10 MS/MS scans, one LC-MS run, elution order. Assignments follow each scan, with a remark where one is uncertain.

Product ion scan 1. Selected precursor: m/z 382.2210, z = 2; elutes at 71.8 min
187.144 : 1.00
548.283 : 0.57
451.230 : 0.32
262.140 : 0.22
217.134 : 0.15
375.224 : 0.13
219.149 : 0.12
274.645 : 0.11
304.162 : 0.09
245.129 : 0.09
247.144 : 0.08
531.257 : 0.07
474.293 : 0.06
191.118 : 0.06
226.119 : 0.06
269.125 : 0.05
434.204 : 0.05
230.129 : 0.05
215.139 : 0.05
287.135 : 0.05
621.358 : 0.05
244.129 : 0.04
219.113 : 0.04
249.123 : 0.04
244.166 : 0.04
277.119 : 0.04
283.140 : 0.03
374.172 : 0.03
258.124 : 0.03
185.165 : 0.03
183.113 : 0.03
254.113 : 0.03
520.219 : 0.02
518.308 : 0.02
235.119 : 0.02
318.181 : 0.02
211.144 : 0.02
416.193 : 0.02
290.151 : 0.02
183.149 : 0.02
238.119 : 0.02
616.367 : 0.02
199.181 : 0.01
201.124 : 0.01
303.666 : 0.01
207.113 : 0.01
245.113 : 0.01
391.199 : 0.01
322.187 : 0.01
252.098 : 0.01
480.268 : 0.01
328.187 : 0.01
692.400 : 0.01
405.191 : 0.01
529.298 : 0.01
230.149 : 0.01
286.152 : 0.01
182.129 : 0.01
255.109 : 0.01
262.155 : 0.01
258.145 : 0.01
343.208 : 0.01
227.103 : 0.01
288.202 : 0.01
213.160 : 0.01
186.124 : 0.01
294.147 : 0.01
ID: AAFVIDK
Estimated confidence: 0.90
Could also be: none
PTMs: none
Molecular formula: C36H58N8O10
Calculated mass: 762.4276 Da
Bond coverage: 5 of 6
Taxon: Chlorobaculum tepidum
Peak identities:
244.129 → y2-H2O+
245.113 → y2-NH3+
262.140 → y2+
262.155 → a3+
290.151 → b3+
375.224 → y3+
474.293 → y4+
621.358 → y5+
692.400 → y6+

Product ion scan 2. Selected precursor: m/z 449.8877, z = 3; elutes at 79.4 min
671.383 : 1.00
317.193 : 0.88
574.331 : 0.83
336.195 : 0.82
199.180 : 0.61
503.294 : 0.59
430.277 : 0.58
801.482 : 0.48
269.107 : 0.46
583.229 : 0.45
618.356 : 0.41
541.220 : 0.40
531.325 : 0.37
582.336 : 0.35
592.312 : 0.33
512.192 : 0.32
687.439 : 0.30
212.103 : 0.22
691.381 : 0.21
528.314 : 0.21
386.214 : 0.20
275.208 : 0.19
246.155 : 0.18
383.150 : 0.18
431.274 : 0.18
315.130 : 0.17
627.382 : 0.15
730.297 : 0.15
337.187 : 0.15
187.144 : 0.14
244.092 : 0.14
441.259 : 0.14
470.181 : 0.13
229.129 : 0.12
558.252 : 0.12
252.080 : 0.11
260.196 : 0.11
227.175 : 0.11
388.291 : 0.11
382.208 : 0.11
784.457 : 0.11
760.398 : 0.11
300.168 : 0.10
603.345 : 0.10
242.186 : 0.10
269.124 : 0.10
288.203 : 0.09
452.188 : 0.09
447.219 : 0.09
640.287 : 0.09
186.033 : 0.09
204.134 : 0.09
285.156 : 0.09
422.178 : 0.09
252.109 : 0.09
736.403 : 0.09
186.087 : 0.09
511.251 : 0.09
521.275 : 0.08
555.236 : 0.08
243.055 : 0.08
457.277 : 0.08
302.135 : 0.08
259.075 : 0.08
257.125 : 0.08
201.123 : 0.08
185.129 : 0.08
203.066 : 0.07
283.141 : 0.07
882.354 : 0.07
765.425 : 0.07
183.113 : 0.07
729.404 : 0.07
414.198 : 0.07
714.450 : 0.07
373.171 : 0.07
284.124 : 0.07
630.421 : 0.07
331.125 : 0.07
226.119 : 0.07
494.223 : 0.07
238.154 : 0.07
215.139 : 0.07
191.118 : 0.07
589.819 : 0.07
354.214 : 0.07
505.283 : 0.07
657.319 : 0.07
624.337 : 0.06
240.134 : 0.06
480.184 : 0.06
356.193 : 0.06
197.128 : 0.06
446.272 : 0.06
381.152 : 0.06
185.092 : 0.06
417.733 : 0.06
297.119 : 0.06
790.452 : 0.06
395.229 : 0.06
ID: MHNEAFSTIAAR
Estimated confidence: 0.99
Could also be: none
PTMs: none
Molecular formula: C57H90N18O18S
Calculated mass: 1346.6401 Da
Bond coverage: 9 of 11
Taxon: Chlorobaculum tepidum
Peak identities:
229.129 → y2-NH3+
246.155 → y2+
269.107 → b2+
297.119 → NEA-H2O internal
300.168 → y3-NH3+
315.130 → NEA internal
317.193 → y3+
381.152 → HNE internal
383.150 → b3+
430.277 → y4+
452.188 → HNEA internal
512.192 → b4+
531.325 → y5+
555.236 → a5+
583.229 → b5+
618.356 → y6+
730.297 → b6+
765.425 → y7+
Probable second peptide in the scan: LIPAGTGLR [z=2] - b2+ 227.175, y2+ 288.203, y4+ 446.272, y5+ 503.294, y6+ 574.331, y7+ 671.383

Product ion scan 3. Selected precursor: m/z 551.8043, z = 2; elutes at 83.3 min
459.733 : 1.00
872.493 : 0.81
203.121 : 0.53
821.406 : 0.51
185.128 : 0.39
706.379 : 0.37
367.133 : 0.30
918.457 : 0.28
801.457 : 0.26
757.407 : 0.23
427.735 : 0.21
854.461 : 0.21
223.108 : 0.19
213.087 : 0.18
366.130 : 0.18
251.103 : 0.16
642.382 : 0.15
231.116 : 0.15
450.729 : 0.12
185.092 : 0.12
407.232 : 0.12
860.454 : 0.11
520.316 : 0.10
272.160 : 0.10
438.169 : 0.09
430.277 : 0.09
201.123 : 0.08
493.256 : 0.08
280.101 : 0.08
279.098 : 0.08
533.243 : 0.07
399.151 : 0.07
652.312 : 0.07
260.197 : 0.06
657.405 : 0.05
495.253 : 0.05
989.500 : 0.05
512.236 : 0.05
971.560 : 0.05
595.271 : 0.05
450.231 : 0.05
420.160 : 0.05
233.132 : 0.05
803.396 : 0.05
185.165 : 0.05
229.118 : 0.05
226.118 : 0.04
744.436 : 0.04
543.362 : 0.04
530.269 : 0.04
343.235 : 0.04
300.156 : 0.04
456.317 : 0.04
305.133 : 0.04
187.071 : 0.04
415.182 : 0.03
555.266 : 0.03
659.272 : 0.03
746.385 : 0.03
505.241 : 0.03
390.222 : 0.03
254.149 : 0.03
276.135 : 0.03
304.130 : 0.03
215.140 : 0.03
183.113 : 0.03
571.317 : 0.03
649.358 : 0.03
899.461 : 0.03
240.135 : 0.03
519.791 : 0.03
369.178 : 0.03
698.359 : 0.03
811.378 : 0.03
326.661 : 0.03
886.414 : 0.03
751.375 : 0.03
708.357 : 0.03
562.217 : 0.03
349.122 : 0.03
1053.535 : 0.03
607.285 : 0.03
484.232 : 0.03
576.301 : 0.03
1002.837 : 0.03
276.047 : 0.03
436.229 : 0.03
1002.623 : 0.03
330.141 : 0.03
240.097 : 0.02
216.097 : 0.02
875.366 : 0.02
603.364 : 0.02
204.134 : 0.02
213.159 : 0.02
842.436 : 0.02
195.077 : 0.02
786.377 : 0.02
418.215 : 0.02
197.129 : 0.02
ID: MVAGSNIAAIR
Estimated confidence: 0.99
Could also be: none
PTMs: none
Molecular formula: C46H83N15O14S
Calculated mass: 1101.5965 Da
Bond coverage: 7 of 10
Taxon: Chlorobaculum tepidum
Peak identities:
203.121 → a2+
216.097 → AGS internal
231.116 → b2+
330.141 → AGSN internal
430.277 → y4+
543.362 → y5+
657.405 → y6+
744.436 → y7+
801.457 → y8+
872.493 → y9+
971.560 → y10+

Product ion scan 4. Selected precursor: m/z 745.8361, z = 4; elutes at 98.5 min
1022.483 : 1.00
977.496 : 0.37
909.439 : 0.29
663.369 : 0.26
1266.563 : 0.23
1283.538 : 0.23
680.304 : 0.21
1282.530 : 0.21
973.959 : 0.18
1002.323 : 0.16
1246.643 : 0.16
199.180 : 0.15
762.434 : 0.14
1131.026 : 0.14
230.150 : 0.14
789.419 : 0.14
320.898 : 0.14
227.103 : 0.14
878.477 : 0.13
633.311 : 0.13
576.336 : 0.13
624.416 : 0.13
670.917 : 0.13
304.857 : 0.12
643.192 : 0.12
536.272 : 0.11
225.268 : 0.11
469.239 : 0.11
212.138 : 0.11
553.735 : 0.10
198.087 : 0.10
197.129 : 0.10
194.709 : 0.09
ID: GM[Oxidation]GSLGAMSEPEGSSDRYFQDVSAETKK
Estimated confidence: 0.30
Could also be: GMGSLGAM[Oxidation]SEPEGSSDRYFQDVSAETKK, 0.30; other, 0.40
Peak identities, taking the likeliest candidate:
198.087 → b3-CH4SO+
576.336 → y5+
663.369 → y6+
762.434 → y7+
909.439 → y16++
973.959 → y17++
1022.483 → y18++

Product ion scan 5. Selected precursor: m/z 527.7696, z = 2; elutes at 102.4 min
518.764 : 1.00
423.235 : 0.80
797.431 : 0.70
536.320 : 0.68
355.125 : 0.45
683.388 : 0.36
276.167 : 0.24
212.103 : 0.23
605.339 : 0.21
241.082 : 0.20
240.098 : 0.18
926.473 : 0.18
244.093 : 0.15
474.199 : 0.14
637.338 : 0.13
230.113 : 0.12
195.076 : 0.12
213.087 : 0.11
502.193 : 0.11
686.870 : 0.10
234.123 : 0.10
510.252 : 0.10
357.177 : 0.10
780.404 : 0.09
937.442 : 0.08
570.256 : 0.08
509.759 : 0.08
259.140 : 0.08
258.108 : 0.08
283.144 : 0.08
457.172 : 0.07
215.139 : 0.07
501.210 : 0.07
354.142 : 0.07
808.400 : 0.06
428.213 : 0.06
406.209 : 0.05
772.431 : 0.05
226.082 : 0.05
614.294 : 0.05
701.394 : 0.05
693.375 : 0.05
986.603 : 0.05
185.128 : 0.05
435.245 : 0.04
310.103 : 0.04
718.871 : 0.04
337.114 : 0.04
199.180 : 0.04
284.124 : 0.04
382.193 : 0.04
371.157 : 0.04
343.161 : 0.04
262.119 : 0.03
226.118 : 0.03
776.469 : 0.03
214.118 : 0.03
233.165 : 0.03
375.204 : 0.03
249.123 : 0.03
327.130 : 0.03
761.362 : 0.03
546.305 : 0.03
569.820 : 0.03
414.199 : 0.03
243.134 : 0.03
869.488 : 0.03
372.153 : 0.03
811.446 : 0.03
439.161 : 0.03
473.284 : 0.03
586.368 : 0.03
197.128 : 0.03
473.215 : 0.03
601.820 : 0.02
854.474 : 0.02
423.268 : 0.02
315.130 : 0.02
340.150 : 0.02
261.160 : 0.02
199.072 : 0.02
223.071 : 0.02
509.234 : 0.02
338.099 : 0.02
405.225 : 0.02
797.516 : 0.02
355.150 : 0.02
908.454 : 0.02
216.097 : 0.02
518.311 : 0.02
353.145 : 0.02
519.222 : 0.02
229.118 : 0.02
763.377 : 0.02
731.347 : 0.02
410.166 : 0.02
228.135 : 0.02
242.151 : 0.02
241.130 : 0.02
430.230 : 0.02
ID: QENFLFTR
Estimated confidence: 0.99
Could also be: none
PTMs: none
Molecular formula: C48H71N13O14
Calculated mass: 1053.5243 Da
Bond coverage: 6 of 7
Taxon: Chlorobaculum tepidum
Peak identities:
216.097 → EN-CO internal
226.082 → EN-H2O internal
230.113 → a2+
233.165 → FL-CO internal
234.123 → NF-CO internal
240.098 → b2-H2O+
241.082 → b2-NH3+
244.093 → EN internal
249.123 → FT internal
258.108 → b2+
259.140 → y2-NH3+
261.160 → FL internal
262.119 → NF internal
276.167 → y2+
354.142 → b3-H2O+
355.125 → b3-NH3+
372.153 → b3+
375.204 → NFL internal
405.225 → y3-H2O+
406.209 → y3-NH3+
423.235 → y3+
501.210 → b4-H2O+
502.193 → b4-NH3+
518.311 → y4-H2O+
518.764 → p-H2O++
519.222 → b4+
536.320 → y4+
614.294 → b5-H2O+
683.388 → y5+
761.362 → b6-H2O+
780.404 → y6-NH3+
797.431 → y6+
908.454 → y7-H2O+
926.473 → y7+

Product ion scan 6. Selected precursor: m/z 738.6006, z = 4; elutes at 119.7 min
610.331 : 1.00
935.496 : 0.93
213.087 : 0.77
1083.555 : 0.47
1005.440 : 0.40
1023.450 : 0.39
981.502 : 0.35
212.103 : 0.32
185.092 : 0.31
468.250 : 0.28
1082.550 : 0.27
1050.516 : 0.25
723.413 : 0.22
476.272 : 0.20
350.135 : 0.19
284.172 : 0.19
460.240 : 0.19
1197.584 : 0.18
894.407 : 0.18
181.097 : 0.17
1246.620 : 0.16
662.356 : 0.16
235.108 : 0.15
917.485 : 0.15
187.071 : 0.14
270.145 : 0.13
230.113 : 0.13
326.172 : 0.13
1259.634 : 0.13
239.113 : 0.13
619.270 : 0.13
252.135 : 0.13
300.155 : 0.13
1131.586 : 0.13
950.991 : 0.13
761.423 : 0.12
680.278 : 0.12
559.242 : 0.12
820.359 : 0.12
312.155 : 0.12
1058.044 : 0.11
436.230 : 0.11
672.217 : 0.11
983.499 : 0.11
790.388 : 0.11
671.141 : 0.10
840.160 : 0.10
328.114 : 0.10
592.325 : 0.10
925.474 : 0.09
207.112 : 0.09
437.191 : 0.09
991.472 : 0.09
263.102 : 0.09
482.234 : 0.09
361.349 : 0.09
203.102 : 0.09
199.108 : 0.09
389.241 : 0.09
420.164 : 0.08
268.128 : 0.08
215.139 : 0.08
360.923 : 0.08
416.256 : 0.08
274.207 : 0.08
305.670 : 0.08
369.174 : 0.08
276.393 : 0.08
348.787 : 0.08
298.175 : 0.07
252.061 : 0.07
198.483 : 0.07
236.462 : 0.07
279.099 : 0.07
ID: ETLDQHNGQPTAYGEIFDPDLPSAAHK
Estimated confidence: 0.90
Could also be: none
PTMs: none
Molecular formula: C129H191N35O45
Calculated mass: 2950.3733 Da
Bond coverage: 7 of 26
Taxon: Chlorobaculum tepidum
Peak identities:
181.097 → PT-H2O internal
185.092 → PS internal
187.071 → GE internal
199.108 → PT internal
203.102 → a2+
207.112 → AY-CO internal
212.103 → SAA-H2O internal
213.087 → b2-H2O+
215.139 → TL internal
230.113 → SAA internal
235.108 → AY internal
252.135 → PTA-H2O internal
263.102 → FD internal
270.145 → PTA internal
284.172 → y2+
298.175 → LPS internal
300.155 → GEI internal
305.670 → y6++
326.172 → b3-H2O+
328.114 → DPD internal
350.135 → YGE internal
437.191 → QHNG internal
468.250 → y9++
592.325 → y6-H2O+
610.331 → y6+
619.270 → PTAYGE internal
723.413 → y7+
820.359 → b7-H2O+
917.485 → y9-H2O+
935.496 → y9+
1005.440 → b9-H2O+
1023.450 → b9+
1050.516 → y10+
1197.584 → y11+

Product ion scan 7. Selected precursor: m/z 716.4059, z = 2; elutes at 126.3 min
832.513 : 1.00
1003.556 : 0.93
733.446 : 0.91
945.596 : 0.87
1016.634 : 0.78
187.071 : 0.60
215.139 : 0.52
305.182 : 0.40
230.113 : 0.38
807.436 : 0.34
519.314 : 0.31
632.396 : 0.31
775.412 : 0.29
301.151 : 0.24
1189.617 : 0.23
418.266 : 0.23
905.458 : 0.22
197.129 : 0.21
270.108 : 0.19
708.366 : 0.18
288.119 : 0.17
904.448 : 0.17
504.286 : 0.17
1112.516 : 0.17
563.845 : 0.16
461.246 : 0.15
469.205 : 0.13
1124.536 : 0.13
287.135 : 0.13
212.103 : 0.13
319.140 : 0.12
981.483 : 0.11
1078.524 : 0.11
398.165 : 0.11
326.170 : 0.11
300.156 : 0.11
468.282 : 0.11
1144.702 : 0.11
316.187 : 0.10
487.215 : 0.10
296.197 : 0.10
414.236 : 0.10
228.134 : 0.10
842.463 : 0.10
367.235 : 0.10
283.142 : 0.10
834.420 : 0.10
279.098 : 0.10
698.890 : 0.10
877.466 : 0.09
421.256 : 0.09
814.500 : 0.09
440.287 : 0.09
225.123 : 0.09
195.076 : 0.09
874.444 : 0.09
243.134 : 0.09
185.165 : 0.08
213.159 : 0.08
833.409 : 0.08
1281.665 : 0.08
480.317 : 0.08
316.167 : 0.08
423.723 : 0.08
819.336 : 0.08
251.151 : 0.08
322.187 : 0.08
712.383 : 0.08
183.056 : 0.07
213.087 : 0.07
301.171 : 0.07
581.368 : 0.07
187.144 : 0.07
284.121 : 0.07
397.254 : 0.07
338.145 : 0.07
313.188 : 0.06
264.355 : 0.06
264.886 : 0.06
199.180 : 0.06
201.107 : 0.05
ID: GETQALVTLTLGTK
Estimated confidence: 0.99
Could also be: none
PTMs: none
Molecular formula: C62H110N16O22
Calculated mass: 1430.7981 Da
Bond coverage: 10 of 13
Taxon: Chlorobaculum tepidum
Peak identities:
185.165 → LV-CO internal
187.071 → b2+
187.144 → TL-CO internal
197.129 → TL-H2O internal
212.103 → TQ-H2O internal
213.159 → LV internal
215.139 → TL internal
230.113 → TQ internal
270.108 → b3-H2O+
283.142 → TQA-H2O internal
288.119 → b3+
301.151 → TQA internal
305.182 → y3+
313.188 → QAL internal
316.187 → TLT internal
398.165 → b4-H2O+
414.236 → TQAL internal
418.266 → y4+
469.205 → b5-H2O+
487.215 → b5+
519.314 → y5+
563.845 → y11-H2O++
632.396 → y6+
733.446 → y7+
814.500 → y8-H2O+
832.513 → y8+
945.596 → y9+
1016.634 → y10+
1144.702 → y11+
Probable second peptide in the scan: EIGEPVVTADVFR [z=2] - b2+ 243.134, b3+ 300.156, y2+ 322.187, y3+ 421.256, y6+ 708.366, y7+ 807.436, y9+ 1003.556, y11+ 1189.617

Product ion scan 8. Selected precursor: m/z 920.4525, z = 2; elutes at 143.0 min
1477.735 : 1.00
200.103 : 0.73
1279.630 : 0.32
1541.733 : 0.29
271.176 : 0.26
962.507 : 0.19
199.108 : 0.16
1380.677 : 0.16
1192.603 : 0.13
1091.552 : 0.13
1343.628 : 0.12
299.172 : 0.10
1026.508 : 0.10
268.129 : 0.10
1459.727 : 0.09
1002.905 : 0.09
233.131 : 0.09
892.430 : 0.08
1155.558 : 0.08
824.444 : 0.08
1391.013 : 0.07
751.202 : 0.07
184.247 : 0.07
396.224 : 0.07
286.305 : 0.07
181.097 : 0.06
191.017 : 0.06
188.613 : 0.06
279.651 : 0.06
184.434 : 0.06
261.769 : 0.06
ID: AGAVPTSTEMAM[Oxidation]FELLR
Estimated confidence: 0.70
Could also be: AGAVPTSTEM[Oxidation]AMFELLR, 0.15
Taxon: Chlorobaculum tepidum
Peak identities, taking the likeliest candidate:
200.103 → b3+
271.176 → y2-NH3+
299.172 → b4+
396.224 → b5+
824.444 → y6+
962.507 → y8-CH4SO+
1026.508 → y8+
1091.552 → y9-CH4SO+
1155.558 → y9+
1192.603 → y10-CH4SO+
1279.630 → y11-CH4SO+
1343.628 → y11+
1380.677 → y12-CH4SO+
1477.735 → y13-CH4SO+
1541.733 → y13+

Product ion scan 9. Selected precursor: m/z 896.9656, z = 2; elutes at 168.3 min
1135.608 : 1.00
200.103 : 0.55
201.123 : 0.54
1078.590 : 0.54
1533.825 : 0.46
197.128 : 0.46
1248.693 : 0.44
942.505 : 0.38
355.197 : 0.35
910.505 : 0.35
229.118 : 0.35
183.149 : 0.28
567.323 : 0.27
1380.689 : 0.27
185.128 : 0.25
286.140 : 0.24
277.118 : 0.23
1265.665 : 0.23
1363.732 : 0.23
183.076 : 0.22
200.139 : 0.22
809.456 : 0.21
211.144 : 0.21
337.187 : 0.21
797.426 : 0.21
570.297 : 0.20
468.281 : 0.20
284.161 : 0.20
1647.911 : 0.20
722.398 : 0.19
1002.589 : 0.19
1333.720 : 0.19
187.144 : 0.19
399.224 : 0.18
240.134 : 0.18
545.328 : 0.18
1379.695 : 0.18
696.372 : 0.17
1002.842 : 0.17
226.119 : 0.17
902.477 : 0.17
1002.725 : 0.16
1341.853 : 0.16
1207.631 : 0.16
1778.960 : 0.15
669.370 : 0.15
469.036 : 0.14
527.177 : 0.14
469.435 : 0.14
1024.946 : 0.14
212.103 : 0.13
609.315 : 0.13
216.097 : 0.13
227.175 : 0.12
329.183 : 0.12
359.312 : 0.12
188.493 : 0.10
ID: AQITDGSGVLELTWFR
Estimated confidence: 0.90
Could also be: none
PTMs: none
Molecular formula: C81H125N21O25
Calculated mass: 1791.9155 Da
Bond coverage: 4 of 15
Taxon: Chlorobaculum tepidum
Peak identities:
183.076 → b2-NH3+
200.103 → b2+
609.315 → y4+
722.398 → y5+
1379.695 → y12+
1380.689 → y12+ isotope
Probable second peptide in the scan: VEPVSAISAGMIGLDIGPATIETYRK [z=3] - b2+ 229.118, y4+ 567.323, y5+ 696.372, y6+ 809.456, y7+ 910.505, y9+ 1078.590, y10+ 1135.608, y11+ 1248.693, y14+ 1533.825

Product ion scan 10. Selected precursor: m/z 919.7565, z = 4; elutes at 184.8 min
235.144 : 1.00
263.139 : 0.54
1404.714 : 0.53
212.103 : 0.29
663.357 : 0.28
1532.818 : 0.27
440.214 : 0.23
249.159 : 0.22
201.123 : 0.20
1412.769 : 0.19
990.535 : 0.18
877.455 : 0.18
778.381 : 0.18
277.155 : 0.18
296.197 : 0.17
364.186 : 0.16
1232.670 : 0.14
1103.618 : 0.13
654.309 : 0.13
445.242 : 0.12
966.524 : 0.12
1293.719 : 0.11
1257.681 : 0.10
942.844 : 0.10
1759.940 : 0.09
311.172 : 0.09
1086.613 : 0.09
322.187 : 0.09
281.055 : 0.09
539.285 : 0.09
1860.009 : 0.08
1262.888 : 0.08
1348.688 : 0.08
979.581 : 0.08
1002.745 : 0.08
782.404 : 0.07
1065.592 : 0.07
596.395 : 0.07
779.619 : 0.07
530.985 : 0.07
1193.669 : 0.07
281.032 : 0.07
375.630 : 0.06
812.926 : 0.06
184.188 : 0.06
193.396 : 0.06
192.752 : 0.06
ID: YVLSLYLPNVEVDKLAVNIKGDELLVDINNFR
Estimated confidence: 0.90
Could also be: none
PTMs: none
Molecular formula: C169H271N41O50
Calculated mass: 3674.9923 Da
Bond coverage: 13 of 31
Taxon: Chlorobaculum tepidum
Peak identities:
201.123 → LS internal
212.103 → PN internal
235.144 → a2+
249.159 → LY-CO internal
263.139 → b2+
277.155 → LY internal
311.172 → PNV internal
322.187 → y2+
364.186 → SLY internal
440.214 → PNVE internal
445.242 → b4-H2O+
539.285 → PNVEV internal
654.309 → PNVEVD internal
663.357 → y5+
778.381 → y6+
877.455 → y7+
990.535 → y8+
1103.618 → y9+
1232.670 → y10+
1257.681 → y22++
1404.714 → y12+
1412.769 → y25++
1532.818 → y13+
1759.940 → y15+

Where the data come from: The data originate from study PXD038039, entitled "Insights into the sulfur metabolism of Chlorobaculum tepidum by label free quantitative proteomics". Species sampled: Chlorobaculum tepidum TLS. Proteins were proteolysed with trypsin. Spectra were acquired by HCD fragmentation.